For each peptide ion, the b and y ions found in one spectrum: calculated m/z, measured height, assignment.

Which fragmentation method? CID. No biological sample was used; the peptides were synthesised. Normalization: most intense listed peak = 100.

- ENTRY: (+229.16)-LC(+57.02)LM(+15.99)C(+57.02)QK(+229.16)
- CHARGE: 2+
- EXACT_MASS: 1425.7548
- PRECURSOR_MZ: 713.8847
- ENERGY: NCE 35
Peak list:
343.254 = 85.8 b1
376.276 = 58.6 y1
406.204 = 2.0 y4++
503.285 = 65.7 b2
504.334 = 36.4 y2
542.761 = 6.1 y6++
616.369 = 68.7 b3
664.365 = 80.8 y3
763.404 = 29.3 b4
811.400 = 37.4 y4
923.435 = 16.2 b5
924.484 = 36.4 y5
1051.494 = 33.3 b6
1084.515 = 100.0 y6
END

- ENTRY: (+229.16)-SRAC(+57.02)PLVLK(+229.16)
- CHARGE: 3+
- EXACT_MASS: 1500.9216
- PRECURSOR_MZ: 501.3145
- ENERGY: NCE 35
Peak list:
237.155 = 8.0 b2++
245.184 = 1.0 y2++
272.674 = 5.0 b3++
294.718 = 2.0 y3++
317.202 = 2.0 b1
352.689 = 17.0 b4++
376.276 = 47.0 y1
399.786 = 3.0 y5++
401.216 = 13.0 b5++
457.758 = 58.0 b6++
473.303 = 5.0 b2
479.801 = 5.0 y6++
489.360 = 100.0 y2
507.292 = 24.0 b7++
515.320 = 1.0 y7++
544.340 = 3.0 b3
563.834 = 25.0 b8++
588.428 = 57.0 y3
593.371 = 2.0 y8++
701.512 = 7.0 y4
704.371 = 3.0 b4
798.565 = 16.0 y5
801.424 = 1.0 b5
914.508 = 7.0 b6
958.596 = 3.0 y6
1013.576 = 9.0 b7
1029.633 = 1.0 y7
1126.660 = 4.0 b8
END

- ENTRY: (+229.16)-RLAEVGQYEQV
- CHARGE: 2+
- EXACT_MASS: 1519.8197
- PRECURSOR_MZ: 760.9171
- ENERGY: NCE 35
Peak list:
246.145 = 2.0 y2
386.271 = 5.0 b1
399.755 = 1.0 b5++
428.266 = 1.0 b6++
492.295 = 19.0 b7++
499.355 = 2.0 b2
538.251 = 2.0 y4
570.393 = 7.0 b3
573.827 = 20.0 b8++
638.348 = 100.0 b9++
666.309 = 1.0 y5
699.435 = 23.0 b4
702.378 = 91.0 b10++
723.331 = 2.0 y6
798.503 = 17.0 b5
822.399 = 4.0 y7
855.525 = 7.0 b6
983.584 = 21.0 b7
1146.647 = 12.0 b8
1275.689 = 21.0 b9
END

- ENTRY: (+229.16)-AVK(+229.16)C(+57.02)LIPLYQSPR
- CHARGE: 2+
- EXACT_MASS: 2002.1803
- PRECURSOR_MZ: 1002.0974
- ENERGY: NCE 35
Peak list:
301.207 = 4.0 b1
359.204 = 2.0 y3
400.276 = 4.0 b2
487.262 = 4.0 y4
543.819 = 2.0 y9++
572.370 = 17.0 b6++
620.896 = 3.0 b7++
650.326 = 6.0 y5
677.438 = 7.0 b8++
757.534 = 17.0 b3
758.970 = 5.0 b9++
763.410 = 5.0 y6
802.463 = 10.0 y11++
822.999 = 11.0 b10++
851.997 = 33.0 y12++
860.462 = 100.0 y7
866.515 = 12.0 b11++
915.042 = 15.0 b12++
917.564 = 12.0 b4
973.547 = 40.0 y8
1030.648 = 35.0 b5
1086.631 = 10.0 y9
1143.732 = 88.0 b6
1240.785 = 1.0 b7
1246.661 = 25.0 y10
1353.869 = 12.0 b8
1516.933 = 8.0 b9
1603.919 = 15.0 y11
1644.991 = 5.0 b10
1702.988 = 6.0 y12
1732.023 = 5.0 b11
1829.076 = 3.0 b12
END

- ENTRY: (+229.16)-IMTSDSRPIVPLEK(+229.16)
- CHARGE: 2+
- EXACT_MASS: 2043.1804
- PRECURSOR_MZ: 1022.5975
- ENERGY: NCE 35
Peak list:
343.254 = 14.0 b1
376.276 = 23.0 y1
474.295 = 11.0 b2
505.318 = 10.0 y2
559.297 = 1.0 b8++
575.342 = 8.0 b3
590.884 = 2.0 y8++
615.839 = 3.0 b9++
618.402 = 4.0 y3
634.400 = 97.0 y9++
662.374 = 7.0 b4
691.914 = 5.0 y10++
713.900 = 1.0 b11++
715.455 = 100.0 y4
735.430 = 4.0 y11++
770.442 = 7.0 b12++
777.401 = 95.0 b5
814.524 = 20.0 y5
834.963 = 23.0 b13++
851.474 = 4.0 y13++
864.433 = 9.0 b6
927.608 = 6.0 y6
1024.660 = 6.0 y7
1117.587 = 1.0 b8
1180.761 = 3.0 y8
1230.671 = 9.0 b9
1267.794 = 93.0 y9
1329.740 = 41.0 b10
1382.820 = 3.0 y10
1469.853 = 6.0 y11
1539.877 = 5.0 b12
1570.900 = 9.0 y12
1668.919 = 16.0 b13
1701.941 = 9.0 y13
END

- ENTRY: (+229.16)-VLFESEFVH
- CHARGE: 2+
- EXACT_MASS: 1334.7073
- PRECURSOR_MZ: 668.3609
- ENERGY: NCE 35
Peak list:
255.145 = 5.0 y2
329.239 = 4.0 b1
402.214 = 5.0 y3
442.323 = 6.0 b2
531.256 = 4.0 y4
589.391 = 5.0 b3
618.288 = 28.0 y5
718.434 = 16.0 b4
747.331 = 2.0 y6
805.466 = 5.0 b5
894.399 = 3.0 y7
934.508 = 43.0 b6
1007.483 = 4.0 y8
1081.577 = 50.0 b7
1180.645 = 100.0 b8
END

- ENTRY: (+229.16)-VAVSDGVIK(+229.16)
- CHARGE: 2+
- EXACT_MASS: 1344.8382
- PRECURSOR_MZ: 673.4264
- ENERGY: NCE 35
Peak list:
329.239 = 26.0 b1
376.276 = 31.0 y1
400.276 = 33.0 b2
489.360 = 24.0 y2
499.344 = 30.0 b3
586.376 = 10.0 b4
588.428 = 4.0 y3
645.450 = 100.0 y4
701.403 = 88.0 b5
758.425 = 8.0 b6
760.477 = 12.0 y5
847.509 = 41.0 y6
857.493 = 22.0 b7
946.577 = 19.0 y7
970.577 = 20.0 b8
1017.614 = 37.0 y8
END

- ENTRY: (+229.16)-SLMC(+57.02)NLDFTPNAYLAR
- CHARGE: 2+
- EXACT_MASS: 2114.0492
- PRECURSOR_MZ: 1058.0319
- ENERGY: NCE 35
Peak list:
317.202 = 10.4 b1
359.240 = 14.6 y3
430.286 = 31.2 b2
522.303 = 8.3 y4
561.327 = 37.5 b3
584.293 = 2.1 y10++
593.341 = 8.3 y5
707.383 = 6.2 y6
721.357 = 25.0 b4
804.436 = 100.0 y7
835.400 = 64.6 b5
843.392 = 4.2 y14++
899.934 = 4.2 y15++
905.484 = 47.9 y8
948.484 = 56.2 b6
1052.552 = 4.2 y9
1063.511 = 87.5 b7
1167.579 = 64.6 y10
1210.580 = 50.0 b8
1280.663 = 25.0 y11
1311.627 = 83.3 b9
1394.706 = 31.2 y12
1522.723 = 4.2 b11
1554.737 = 35.4 y13
1593.760 = 8.3 b12
1685.777 = 25.0 y14
1756.824 = 10.4 b13
1798.861 = 12.5 y15
1869.908 = 4.2 b14
1940.945 = 16.7 b15
END

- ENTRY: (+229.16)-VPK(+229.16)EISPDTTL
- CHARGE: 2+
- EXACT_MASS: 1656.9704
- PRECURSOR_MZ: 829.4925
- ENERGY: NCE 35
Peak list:
329.239 = 14.0 b1
513.342 = 10.0 b5++
546.277 = 6.0 y5
556.858 = 18.0 b6++
633.309 = 3.0 y6
662.897 = 100.0 b8++
665.377 = 3.0 y10++
713.421 = 17.0 b9++
746.393 = 3.0 y7
763.945 = 20.0 b10++
783.549 = 2.0 b3
912.592 = 5.0 b4
1025.676 = 8.0 b5
1112.708 = 13.0 b6
1329.746 = 35.0 y10
END

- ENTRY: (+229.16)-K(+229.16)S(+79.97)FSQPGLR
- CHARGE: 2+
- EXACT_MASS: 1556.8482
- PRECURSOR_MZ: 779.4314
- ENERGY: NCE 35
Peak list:
285.672 = 1.0 y5++
288.203 = 2.0 y2
345.224 = 2.0 y3
442.277 = 100.0 y4
558.796 = 2.0 b5++
570.336 = 19.0 y5
587.428 = 24.0 b1
607.323 = 11.0 b6++
657.368 = 25.0 y6
692.376 = 8.0 b8++
754.426 = 2.0 b2
804.436 = 46.0 y7
901.495 = 2.0 b3
971.435 = 12.0 y8
988.527 = 3.0 b4
1116.585 = 46.0 b5
1270.660 = 1.0 b7
1383.744 = 9.0 b8
END

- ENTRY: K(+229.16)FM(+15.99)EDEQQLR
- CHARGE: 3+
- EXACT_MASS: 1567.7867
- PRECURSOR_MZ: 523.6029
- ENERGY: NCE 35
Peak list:
175.119 = 18.0 y1
272.664 = 2.0 y4++
288.203 = 20.0 y2
326.688 = 29.0 b3++
391.209 = 19.0 b4++
394.698 = 10.0 y6++
416.262 = 21.0 y3
448.723 = 28.0 b5++
459.220 = 16.0 y7++
505.334 = 100.0 b2
513.244 = 39.0 b6++
532.737 = 11.0 y8++
544.320 = 25.0 y4
577.273 = 20.0 b7++
606.272 = 3.0 y9++
641.303 = 31.0 b8++
652.369 = 11.0 b3
673.363 = 21.0 y5
697.845 = 60.0 b9++
781.412 = 4.0 b4
788.390 = 18.0 y6
896.439 = 3.0 b5
917.432 = 26.0 y7
1025.481 = 1.0 b6
END

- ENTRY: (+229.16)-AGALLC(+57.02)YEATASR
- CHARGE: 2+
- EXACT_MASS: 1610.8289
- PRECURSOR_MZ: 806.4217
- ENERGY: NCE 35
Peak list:
301.207 = 18.5 b1
333.188 = 2.5 y3
358.229 = 25.2 b2
399.193 = 4.2 y7++
429.266 = 57.1 b3
434.236 = 3.4 y4
479.208 = 17.7 y8++
505.273 = 73.9 y5
542.350 = 73.1 b4
592.292 = 1.7 y10++
627.811 = 12.6 y11++
634.315 = 11.8 y6
655.434 = 84.0 b5
656.322 = 18.5 y12++
797.379 = 100.0 y7
815.465 = 36.1 b6
957.409 = 62.2 y8
978.528 = 21.0 b7
1070.494 = 62.2 y9
1107.571 = 63.9 b8
1178.608 = 21.9 b9
1183.578 = 39.5 y10
1254.615 = 10.1 y11
1279.655 = 13.4 b10
1311.636 = 47.1 y12
1350.693 = 6.7 b11
1437.724 = 17.7 b12
END

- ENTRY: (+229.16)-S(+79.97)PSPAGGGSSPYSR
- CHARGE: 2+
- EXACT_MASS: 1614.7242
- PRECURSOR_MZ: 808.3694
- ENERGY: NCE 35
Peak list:
262.151 = 1.0 y2
377.180 = 1.0 y7++
397.169 = 36.0 b1
518.246 = 2.0 y11++
522.267 = 14.0 y4
561.762 = 2.0 y12++
581.253 = 3.0 b3
609.299 = 5.0 y5
610.289 = 3.0 y13++
678.306 = 4.0 b4
696.331 = 5.0 y6
749.343 = 12.0 b5
753.353 = 10.0 y7
863.386 = 2.0 b7
867.396 = 11.0 y9
920.408 = 5.0 b8
938.433 = 4.0 y10
1007.440 = 2.0 b9
1035.485 = 41.0 y11
1094.472 = 2.0 b10
1122.517 = 3.0 y12
1219.570 = 100.0 y13
1354.588 = 1.0 b12
1441.620 = 2.0 b13
END

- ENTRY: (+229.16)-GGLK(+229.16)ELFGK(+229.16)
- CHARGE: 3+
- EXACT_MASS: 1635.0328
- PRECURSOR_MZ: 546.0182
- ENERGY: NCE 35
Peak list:
188.642 = 2.0 y1++
287.192 = 3.0 b1
344.213 = 3.0 b2
376.276 = 14.0 y1
407.781 = 12.0 b4++
433.297 = 30.0 y2
457.297 = 6.0 b3
472.302 = 100.0 b5++
528.845 = 49.0 b6++
580.366 = 39.0 y3
590.379 = 10.0 y6++
602.379 = 20.0 b7++
630.889 = 6.0 b8++
646.921 = 4.0 y7++
675.431 = 8.0 y8++
693.450 = 28.0 y4
814.555 = 1.0 b4
822.492 = 9.0 y5
943.598 = 2.0 b5
1056.682 = 2.0 b6
1203.750 = 1.0 b7
END